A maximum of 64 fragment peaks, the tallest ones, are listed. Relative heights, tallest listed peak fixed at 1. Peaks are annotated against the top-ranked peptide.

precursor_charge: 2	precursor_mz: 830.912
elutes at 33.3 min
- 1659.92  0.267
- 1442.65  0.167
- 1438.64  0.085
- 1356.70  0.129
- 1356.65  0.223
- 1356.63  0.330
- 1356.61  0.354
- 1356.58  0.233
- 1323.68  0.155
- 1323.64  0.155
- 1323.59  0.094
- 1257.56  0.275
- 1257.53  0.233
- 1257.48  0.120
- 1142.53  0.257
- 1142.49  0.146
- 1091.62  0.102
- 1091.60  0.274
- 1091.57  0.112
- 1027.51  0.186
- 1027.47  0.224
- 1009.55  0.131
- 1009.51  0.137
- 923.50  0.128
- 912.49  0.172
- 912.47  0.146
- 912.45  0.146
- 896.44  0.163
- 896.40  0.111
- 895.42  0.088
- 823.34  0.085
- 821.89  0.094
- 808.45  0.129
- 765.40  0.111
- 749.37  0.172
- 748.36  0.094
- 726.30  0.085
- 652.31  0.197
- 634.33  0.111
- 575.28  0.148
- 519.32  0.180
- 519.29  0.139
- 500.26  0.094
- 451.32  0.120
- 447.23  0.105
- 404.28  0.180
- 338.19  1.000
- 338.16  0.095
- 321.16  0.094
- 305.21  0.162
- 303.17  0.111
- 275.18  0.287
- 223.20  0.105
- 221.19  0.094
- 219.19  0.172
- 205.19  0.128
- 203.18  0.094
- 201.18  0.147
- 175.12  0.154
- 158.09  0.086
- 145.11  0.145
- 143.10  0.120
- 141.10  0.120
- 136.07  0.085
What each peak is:
- y(1) +R, 175.12
- y(2) +Y, 338.19
- y(5) +AQD, 652.31
- y(6) +I, 765.40
- y(7) +F, 912.45
- y(8) +D, 1027.47
- y(9) +D, 1142.53
- y(10) +D, 1257.53
- b(1) +[iTRAQ8plex]-V, 404.28
- b(2) +D, 519.32
- b(3) +D, 634.33
- b(4) +D, 749.37
- b(5) +F, 896.44
- b(6) +I, 1009.51
- b(9) +AQD, 1323.64
- y(1)-NH3, 158.09
- y(2)-NH3, 321.16
- y(6)-NH3, 748.36
- y(7)-NH3, 895.42
- parent-H2O++, 821.89
- internal DFIA, 447.23
- imm. Y, 136.07
- whole tag, 305.21
Top hit: [iTRAQ8plex]-VDDDFIAQDYR, probability 99%
Bonds covered: 8 of 10
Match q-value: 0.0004
Measured neutral mass: 1659.809 Da
Stretches of unproven order: A7-D9

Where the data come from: The sample was taken from Felis catus. The sample: time: 7 days post-infection. The proteins underwent trypsin digestion. The mass spectrometer used for acquisition was TripleTOF 5600.